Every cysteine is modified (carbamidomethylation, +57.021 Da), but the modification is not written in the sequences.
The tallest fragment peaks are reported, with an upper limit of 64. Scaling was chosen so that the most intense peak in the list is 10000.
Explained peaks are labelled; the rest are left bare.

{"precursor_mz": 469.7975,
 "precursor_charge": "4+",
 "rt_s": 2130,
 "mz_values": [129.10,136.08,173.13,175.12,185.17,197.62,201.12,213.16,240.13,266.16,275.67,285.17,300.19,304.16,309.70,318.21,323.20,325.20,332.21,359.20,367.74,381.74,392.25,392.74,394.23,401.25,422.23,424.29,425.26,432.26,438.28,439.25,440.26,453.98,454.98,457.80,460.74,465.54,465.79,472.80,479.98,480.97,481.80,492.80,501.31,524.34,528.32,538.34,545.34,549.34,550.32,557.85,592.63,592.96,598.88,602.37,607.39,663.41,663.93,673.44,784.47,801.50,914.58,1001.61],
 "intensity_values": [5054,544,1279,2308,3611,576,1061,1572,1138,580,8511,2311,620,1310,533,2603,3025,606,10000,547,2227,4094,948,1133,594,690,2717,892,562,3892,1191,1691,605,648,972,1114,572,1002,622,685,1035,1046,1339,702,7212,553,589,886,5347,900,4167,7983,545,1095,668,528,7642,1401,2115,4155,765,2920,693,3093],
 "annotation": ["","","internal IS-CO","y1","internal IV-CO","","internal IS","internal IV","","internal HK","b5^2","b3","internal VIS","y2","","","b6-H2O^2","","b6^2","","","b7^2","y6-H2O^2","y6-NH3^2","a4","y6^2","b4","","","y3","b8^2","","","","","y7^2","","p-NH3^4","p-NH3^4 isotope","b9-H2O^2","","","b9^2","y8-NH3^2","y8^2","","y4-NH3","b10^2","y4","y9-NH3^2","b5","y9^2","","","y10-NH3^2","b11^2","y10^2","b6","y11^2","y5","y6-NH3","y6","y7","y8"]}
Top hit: GARHKIVISIQKLKER
ID confidence: 99%
Other possibilities: n/a
Calculated mass: 1875.1530 Da; Precursor mass error: +4.2 ppm; Cleavages seen: 13 of 15; Protein's organism: Homo sapiens; Observed mass: 1875.161 Da; Order not fixed by the main ion series: G1-R3

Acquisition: The sample originates from Homo sapiens. Proteins were cut into peptides with trypsin. Peptides were fragmented with HCD.